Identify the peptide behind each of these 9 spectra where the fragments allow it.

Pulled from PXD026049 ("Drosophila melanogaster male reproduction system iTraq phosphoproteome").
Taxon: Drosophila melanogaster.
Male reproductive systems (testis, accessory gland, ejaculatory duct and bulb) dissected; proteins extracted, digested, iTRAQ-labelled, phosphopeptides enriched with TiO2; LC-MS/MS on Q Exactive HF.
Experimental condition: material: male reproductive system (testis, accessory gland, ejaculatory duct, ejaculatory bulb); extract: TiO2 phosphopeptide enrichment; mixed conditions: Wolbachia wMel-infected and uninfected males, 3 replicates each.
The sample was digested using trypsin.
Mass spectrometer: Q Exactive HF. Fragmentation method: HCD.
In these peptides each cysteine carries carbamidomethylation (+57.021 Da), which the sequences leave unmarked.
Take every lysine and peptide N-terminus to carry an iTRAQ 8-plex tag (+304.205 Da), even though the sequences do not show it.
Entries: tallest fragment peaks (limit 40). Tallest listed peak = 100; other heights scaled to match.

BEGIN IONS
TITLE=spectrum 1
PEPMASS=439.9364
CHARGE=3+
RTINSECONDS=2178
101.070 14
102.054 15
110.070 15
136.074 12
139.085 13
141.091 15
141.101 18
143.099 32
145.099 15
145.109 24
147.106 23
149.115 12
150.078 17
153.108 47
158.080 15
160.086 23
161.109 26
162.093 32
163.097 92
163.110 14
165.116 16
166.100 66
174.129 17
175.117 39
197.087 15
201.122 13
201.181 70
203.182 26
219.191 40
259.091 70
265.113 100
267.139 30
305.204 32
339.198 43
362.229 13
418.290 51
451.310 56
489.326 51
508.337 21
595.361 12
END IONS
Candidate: LAFSSGK
Match confidence: very strong
Explained peaks:
418.29	b1
451.31	y1
489.33	b2
508.34	y2
595.36	y3

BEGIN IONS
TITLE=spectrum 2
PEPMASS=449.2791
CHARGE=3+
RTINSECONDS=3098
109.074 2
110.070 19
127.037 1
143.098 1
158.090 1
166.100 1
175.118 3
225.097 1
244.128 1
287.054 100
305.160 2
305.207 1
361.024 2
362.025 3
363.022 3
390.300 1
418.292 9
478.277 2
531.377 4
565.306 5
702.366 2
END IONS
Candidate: LLIHSGVFR
Match confidence: very strong
Explained peaks:
110.07	immonium H
158.09	y1-NH3
175.12	y1
244.13	int SGV
305.16	y2-NH3
390.30	a1
418.29	b1
478.28	y4
531.38	b2
565.31	y5
702.37	y6

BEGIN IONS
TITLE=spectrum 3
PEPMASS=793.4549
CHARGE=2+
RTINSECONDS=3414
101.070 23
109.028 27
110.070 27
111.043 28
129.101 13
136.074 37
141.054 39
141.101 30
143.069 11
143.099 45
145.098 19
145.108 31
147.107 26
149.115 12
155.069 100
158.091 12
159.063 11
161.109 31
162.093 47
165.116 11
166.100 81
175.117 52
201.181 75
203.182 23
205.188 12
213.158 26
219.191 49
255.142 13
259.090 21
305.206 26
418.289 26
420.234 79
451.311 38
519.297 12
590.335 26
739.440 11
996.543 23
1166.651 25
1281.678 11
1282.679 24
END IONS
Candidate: DVAWAPSIGLPR
Match confidence: strong
Explained peaks:
158.09	y1-NH3
175.12	y1
255.14	y2-NH3
305.21	whole tag
420.23	b1
519.30	b2
590.34	b3
739.44	y7
996.54	y9
1166.65	y11

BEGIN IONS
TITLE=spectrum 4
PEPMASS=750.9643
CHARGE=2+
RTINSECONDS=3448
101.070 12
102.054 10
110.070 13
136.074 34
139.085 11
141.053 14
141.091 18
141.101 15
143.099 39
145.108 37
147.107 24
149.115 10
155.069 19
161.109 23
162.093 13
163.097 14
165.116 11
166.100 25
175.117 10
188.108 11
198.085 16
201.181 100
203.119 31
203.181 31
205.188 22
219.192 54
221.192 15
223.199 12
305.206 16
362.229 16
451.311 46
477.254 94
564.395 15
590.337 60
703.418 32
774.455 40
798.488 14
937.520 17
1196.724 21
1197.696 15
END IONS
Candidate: GDLIAYLK
Match confidence: very strong
Explained peaks:
136.07	immonium Y
305.21	whole tag
362.23	b1
451.31	y1
477.25	b2
564.40	y2
590.34	b3
703.42	b4
774.46	b5
798.49	y4
937.52	b6

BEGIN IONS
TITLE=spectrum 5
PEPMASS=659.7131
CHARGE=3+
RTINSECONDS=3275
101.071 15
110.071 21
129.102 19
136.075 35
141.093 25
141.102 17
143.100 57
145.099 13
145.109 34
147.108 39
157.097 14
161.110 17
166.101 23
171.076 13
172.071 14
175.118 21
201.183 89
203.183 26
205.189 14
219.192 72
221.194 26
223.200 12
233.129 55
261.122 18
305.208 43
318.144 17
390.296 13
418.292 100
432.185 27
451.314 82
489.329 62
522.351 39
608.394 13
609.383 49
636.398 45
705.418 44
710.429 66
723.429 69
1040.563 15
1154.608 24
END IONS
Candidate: IAFSPYGNITSAK
Match confidence: very strong
Explained peaks:
136.08	immonium Y
172.07	int GN
233.13	int PY-CO
261.12	int PY
305.21	whole tag
318.14	int PYG
390.30	a1
418.29	b1
432.19	int PYGN
451.31	y1
489.33	b2
522.35	y2
609.38	y3
636.40	b3
705.42	b4-H2O
710.43	y4
723.43	b4
1040.56	b7
1154.61	b8

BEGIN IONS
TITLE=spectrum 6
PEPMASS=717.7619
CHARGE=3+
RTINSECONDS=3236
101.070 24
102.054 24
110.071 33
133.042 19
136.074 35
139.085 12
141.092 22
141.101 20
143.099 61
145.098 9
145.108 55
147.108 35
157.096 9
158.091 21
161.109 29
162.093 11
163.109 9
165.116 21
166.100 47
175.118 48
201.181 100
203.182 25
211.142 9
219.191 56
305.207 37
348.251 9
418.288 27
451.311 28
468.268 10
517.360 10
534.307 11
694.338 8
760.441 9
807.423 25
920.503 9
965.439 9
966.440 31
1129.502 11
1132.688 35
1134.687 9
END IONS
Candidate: TQCLIVPLKESVR
Match confidence: strong
Explained peaks:
101.07	immonium Q
102.05	immonium E
133.04	immonium C(cam)
158.09	y1-NH3
175.12	y1
305.21	whole tag
534.31	b2
694.34	b3
807.42	b4
920.50	b5
1132.69	y7

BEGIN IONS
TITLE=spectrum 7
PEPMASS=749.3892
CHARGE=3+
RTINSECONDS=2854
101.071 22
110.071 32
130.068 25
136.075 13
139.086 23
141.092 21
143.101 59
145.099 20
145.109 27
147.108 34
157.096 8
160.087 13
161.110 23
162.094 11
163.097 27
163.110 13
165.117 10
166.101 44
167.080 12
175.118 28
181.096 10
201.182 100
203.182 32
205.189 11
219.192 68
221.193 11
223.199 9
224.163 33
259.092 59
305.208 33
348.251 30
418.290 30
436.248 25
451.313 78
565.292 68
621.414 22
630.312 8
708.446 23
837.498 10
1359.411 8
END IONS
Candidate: MEPPSVS(ph)PTVESGIK
Match confidence: moderate
Close rivals: MEPPS(ph)VSPTVESGIK (very weak)
The fragments leave the site open.
Explained peaks (best match):
305.21	whole tag
436.25	b1
451.31	y1
565.29	b2
621.41	y3
708.45	y4
837.50	y5

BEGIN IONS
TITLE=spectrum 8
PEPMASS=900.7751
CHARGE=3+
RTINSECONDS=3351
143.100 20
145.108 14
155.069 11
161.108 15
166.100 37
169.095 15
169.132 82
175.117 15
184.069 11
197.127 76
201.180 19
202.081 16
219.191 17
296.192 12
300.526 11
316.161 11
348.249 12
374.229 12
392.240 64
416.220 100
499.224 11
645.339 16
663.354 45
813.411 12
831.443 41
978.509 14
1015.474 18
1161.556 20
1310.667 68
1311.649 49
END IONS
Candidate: SPSSPAFNSIPVVSDQSLS(ph)PGSR
Match confidence: moderate
Close rivals: SPSSPAFNSIPVVSDQS(ph)LSPGSR (very weak)
The fragments leave the site open.
Explained peaks (best match):
169.10	int PA
169.13	int PV-CO
175.12	y1
184.07	int NS-H2O
197.13	int PV
202.08	int NS
296.19	int PVV
316.16	int PAF
392.24	b1
416.22	y4
645.34	b4-H2O
663.35	b4
813.41	y8-H3PO4
831.44	b6
978.51	b7
1015.47	y10-H3PO4
1310.67	y13-H3PO4

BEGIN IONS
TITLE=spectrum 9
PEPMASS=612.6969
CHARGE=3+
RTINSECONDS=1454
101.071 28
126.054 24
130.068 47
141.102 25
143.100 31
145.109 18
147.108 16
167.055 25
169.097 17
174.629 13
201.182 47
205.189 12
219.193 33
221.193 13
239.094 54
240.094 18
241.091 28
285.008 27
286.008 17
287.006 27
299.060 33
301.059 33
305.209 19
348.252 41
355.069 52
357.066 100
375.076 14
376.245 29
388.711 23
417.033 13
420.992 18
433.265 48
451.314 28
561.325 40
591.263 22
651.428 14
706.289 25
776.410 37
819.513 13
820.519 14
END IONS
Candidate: ASQQGVAAPATVK
Match confidence: strong
Explained peaks:
101.07	immonium Q
305.21	whole tag
348.25	a1
376.25	b1
451.31	y1
651.43	y3
776.41	b5
819.51	y5